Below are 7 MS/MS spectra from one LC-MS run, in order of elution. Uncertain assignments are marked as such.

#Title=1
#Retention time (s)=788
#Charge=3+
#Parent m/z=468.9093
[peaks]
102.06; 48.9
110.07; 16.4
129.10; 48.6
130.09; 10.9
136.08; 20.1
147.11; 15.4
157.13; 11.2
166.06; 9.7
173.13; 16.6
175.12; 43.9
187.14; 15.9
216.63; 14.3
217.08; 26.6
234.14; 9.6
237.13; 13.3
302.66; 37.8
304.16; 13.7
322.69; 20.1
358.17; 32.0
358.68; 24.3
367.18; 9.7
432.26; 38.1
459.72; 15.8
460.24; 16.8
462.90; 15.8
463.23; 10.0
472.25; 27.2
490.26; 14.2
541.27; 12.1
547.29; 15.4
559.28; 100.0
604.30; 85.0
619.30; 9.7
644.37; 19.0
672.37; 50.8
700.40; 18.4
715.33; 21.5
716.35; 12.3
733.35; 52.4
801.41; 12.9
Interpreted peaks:
immonium E: 102.06
y1+: 175.12
y3++: 216.63
y5++: 302.66
y2+: 304.16
y6-H2O++: 358.17
y6++: 367.18
y3+: 432.26
precursor-H2O+++: 462.90
precursor-NH3+++: 463.23
b4+: 472.25
b5-H2O+: 541.27
y4+: 547.29
b5+: 559.28
y5+: 604.30
a6+: 644.37
b6+: 672.37
y6-H2O+: 715.33
y6+: 733.35
b7+: 801.41
Best match: LRSDSLEGDKER (firm)
Error: +4.0 ppm
Cleavages seen: 8 of 11
Order not shown by the fragments: L1-D4

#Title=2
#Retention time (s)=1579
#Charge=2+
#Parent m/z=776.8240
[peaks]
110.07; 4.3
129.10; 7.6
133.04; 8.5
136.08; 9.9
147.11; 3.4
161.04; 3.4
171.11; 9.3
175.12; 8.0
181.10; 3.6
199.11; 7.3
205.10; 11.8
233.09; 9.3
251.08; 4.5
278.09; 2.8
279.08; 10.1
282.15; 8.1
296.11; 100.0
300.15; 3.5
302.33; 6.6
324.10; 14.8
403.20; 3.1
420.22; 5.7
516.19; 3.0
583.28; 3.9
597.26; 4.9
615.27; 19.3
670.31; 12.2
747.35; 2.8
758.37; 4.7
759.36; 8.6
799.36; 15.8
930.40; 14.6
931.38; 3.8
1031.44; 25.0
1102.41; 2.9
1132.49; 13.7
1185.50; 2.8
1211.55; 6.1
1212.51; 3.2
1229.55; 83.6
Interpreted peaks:
a1+: 133.04
immonium Y: 136.08
internal-PT-CO: 171.11
y1+: 175.12
internal-PT-H2O: 181.10
internal-PT: 199.11
a2+: 296.11
b2+: 324.10
y4-NH3+: 403.20
y4+: 420.22
y5+: 583.28
y11++: 615.27
y6+: 670.31
y7+: 799.36
y8+: 930.40
y9+: 1031.44
y10+: 1132.49
y11-NH3+: 1212.51
y11+: 1229.55
Best match: C(+57.02)YPTTMESYSTGR (firm)
Error: +0.0 ppm
Cleavages seen: 9 of 12
Order not shown by the fragments: C1-Y2, S10-G12

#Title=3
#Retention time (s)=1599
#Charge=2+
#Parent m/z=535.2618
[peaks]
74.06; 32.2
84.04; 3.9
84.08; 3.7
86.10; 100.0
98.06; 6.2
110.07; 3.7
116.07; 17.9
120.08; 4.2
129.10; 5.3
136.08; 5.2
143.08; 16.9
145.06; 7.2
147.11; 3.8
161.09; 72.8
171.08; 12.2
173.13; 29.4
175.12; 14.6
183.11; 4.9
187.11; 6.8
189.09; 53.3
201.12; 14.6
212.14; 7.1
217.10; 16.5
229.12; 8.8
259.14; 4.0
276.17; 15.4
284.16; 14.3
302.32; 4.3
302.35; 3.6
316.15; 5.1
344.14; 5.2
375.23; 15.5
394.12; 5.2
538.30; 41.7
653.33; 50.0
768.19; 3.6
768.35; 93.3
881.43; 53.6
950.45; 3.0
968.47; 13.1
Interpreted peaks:
a1+: 74.06
immonium L/I: 86.10
immonium Y: 136.08
a2+: 161.09
b2-H2O+: 171.08
internal-SL-CO: 173.13
y1+: 175.12
internal-SL-H2O: 183.11
b2+: 189.09
internal-SL: 201.12
internal-LD: 229.12
y2-NH3+: 259.14
y2+: 276.17
b3-H2O+: 284.16
internal-SLD: 316.15
internal-LDD: 344.14
y3+: 375.23
internal-DDY: 394.12
y4+: 538.30
y5+: 653.33
y6+: 768.35
y7+: 881.43
y8-H2O+: 950.45
y8+: 968.47
Best match: TSLDDYVTR (firm)
Error: +0.3 ppm
Cleavages seen: 8 of 8
Protein match: Heat shock protein HSP 90-alpha (QR46_2446, A0A132NU17)
Protein's organism: Giardia duodenalis
Order not shown by the fragments: none

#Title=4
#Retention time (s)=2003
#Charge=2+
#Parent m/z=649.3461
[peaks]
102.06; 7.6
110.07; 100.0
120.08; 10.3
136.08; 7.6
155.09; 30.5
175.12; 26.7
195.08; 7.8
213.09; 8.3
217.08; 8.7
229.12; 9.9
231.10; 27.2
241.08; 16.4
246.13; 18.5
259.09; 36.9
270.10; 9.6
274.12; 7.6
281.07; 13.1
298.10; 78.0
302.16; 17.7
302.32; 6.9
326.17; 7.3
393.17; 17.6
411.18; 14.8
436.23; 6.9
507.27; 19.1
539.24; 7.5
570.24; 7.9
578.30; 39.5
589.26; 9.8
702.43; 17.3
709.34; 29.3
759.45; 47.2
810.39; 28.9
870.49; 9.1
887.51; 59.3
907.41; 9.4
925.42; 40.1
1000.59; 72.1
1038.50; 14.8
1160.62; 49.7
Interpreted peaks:
immonium H: 110.07
immonium F: 120.08
y1+: 175.12
internal-C(+57.02)I-CO: 246.13
a2+: 270.10
internal-C(+57.02)I: 274.12
b2+: 298.10
b3-H2O+: 393.17
b3+: 411.18
b4+: 539.24
y6+: 702.43
y7+: 759.45
y8-NH3+: 870.49
y8+: 887.51
y9+: 1000.59
y10+: 1160.62
Best match: HC(+57.02)IQGPFAIVR (firm)
Error: +1.2 ppm
Cleavages seen: 6 of 10
Protein match: Uridine phosphorylase/ UPL-1 (QR46_0968, A0A132NY51)
Protein's organism: Giardia duodenalis
Order not shown by the fragments: P6-V10
Probable second peptide in the scan: EEIDTMAANFR (2+), giving b2+ 259.09, y3+ 436.23, y4+ 507.27, y5+ 578.30, y6+ 709.34, y7+ 810.39, y8+ 925.42, y9+ 1038.50

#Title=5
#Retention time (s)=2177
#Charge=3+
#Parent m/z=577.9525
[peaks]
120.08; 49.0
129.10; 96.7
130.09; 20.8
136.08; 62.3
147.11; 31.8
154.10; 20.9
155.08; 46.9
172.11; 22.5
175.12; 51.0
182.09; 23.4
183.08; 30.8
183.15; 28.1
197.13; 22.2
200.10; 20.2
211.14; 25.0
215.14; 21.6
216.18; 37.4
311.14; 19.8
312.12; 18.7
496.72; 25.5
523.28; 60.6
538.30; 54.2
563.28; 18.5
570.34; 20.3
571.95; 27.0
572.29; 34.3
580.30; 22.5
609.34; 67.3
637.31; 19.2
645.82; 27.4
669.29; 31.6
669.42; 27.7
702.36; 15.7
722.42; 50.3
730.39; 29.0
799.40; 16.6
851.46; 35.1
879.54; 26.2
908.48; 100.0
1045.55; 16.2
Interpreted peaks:
immonium Y: 136.08
a2+: 172.11
y1+: 175.12
b2-H2O+: 182.09
b2-NH3+: 183.08
b2+: 200.10
b3-H2O+: 311.14
b3-NH3+: 312.12
b9-H2O++: 496.72
y9++: 523.28
y4+: 538.30
precursor-H2O+++: 571.95
precursor-H2O+++ iso1: 572.29
y10++: 580.30
y5+: 609.34
y11-NH3++: 637.31
y11++: 645.82
y12++: 702.36
y6+: 722.42
y7+: 851.46
y8+: 908.48
y9+: 1045.55
Best match: QAEIMNHGELASYLR (firm)
Error: -3.1 ppm
Cleavages seen: 11 of 14
Order not shown by the fragments: Q1-A2, S12-L14

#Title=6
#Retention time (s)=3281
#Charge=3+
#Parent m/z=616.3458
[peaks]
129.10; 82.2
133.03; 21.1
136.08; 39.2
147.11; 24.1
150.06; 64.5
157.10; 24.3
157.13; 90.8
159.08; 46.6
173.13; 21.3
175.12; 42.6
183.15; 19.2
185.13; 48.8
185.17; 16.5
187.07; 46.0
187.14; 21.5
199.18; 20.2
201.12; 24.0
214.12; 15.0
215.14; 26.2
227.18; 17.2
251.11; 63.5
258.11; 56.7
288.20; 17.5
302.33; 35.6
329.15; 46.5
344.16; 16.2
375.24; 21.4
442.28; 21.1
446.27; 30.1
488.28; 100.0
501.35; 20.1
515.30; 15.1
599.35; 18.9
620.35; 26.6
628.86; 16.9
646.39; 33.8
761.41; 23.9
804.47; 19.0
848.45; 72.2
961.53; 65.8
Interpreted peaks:
y1+: 150.06
a2+: 157.13
b2+: 185.13
y2+: 251.11
b10++: 515.30
b12-NH3++: 620.35
b12++: 628.86
b8+: 804.47
Best match: AIAGLQHLPQLNVGALTM (good)
Error: +1.1 ppm
Cleavages seen: 6 of 17
Protein match: inositol-3-phosphate synthase (QR46_3245, A0A132NRZ8)
Protein's organism: Giardia duodenalis
Order not shown by the fragments: A1-I2, A3-L8, P9-Q10, L11-N12, V13-L16

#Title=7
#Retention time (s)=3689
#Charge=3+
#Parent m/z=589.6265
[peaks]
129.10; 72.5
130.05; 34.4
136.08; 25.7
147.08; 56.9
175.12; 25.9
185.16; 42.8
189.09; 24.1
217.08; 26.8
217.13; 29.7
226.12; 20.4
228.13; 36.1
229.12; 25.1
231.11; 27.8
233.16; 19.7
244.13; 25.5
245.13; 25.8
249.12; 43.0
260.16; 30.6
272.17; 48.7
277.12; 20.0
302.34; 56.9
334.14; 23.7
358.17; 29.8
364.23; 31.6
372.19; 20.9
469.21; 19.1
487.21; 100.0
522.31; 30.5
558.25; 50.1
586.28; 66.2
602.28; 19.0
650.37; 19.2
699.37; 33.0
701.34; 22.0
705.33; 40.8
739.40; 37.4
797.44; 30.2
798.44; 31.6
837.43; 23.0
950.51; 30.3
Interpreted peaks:
a2+: 249.12
b2+: 277.12
internal-DAF: 334.14
internal-NDK: 358.17
b3-H2O+: 372.19
b4-H2O+: 487.21
b5-H2O+: 558.25
y5+: 602.28
y6+: 701.34
b6-H2O+: 705.33
Best match: EFLDAFMVLVNDKEP (tentative)

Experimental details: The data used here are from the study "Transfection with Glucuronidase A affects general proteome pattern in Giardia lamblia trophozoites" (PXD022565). Source organism: Giardia duodenalis assemblage B. Sample details: strain: WBC6; material: trophozoites; genotype: wild type (untransfected); medium: modified TYI-S-33. Proteins were cut into peptides with trypsin. Spectra from Q Exactive HF, fragmentation method HCD.